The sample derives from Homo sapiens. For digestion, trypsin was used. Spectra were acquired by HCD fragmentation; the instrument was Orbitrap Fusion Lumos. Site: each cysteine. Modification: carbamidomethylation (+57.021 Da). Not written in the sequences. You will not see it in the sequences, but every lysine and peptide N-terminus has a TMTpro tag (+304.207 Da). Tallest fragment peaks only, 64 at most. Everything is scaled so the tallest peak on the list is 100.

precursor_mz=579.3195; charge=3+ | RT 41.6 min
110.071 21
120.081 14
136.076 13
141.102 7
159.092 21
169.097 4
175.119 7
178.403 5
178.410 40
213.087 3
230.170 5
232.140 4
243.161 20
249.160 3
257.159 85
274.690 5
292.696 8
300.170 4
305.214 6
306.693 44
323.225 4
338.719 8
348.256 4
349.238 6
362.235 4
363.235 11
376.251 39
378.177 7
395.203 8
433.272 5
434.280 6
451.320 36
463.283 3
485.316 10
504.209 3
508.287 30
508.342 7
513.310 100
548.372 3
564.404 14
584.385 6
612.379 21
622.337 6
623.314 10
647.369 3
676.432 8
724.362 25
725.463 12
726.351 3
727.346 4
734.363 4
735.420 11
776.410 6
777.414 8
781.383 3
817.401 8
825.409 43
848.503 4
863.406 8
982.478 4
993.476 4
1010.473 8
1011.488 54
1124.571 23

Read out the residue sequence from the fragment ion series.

Precursor neutral mass is 1734.937 Da (m/z 579.3195, charge state 3+).

In the y series, reading runs from the C-terminus and begins at water plus a proton (19.018):
y1 175.119: +156.101 = R
y2 232.140: +57.021 = G
y3 395.203: +163.063 = Y
y4 508.287: +113.084 = L/I
y5 623.314: +115.027 = D
y6 724.362: +101.048 = T
y7 825.409: +101.047 = T
y8 1011.488: +186.079 = W
y9 1124.571: +113.083 = L/I
From the last y ion to the whole peptide (MH+): 611.37 = a gap, left open

b series, read from the N-terminus, starting from a proton (1.007):
b1 376.251: +375.244 = A with the terminal +304.21
b2 513.310: +137.059 = H
b3 612.379: +99.069 = V
b4 725.463: +113.084 = L/I

The peptide comes out as AHVLWTTDIYGR, calculated mass 1734.938 Da. The mass differences alone cannot distinguish L from I.

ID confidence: confident
Peaks accounted for: imm(H) at 110.071, imm(Y) at 136.076, imm(W) at 159.092, y1 at 175.119, y2 at 232.140, b2 2+ at 257.159, int LW at 300.170, tag ion at 305.214, b3 2+ at 306.693, a1 at 348.256, b4 2+ at 363.235, b1 at 376.251, y3-NH3 at 378.177, y3 at 395.203, a2 at 485.316, int WTTD at 504.209, y4 at 508.287, b2 at 513.310, a3 at 584.385, b3 at 612.379, y5 at 623.314, y6 at 724.362, b4 at 725.463, y7 at 825.409, y8-H2O at 993.476, y8 at 1011.488, y9 at 1124.571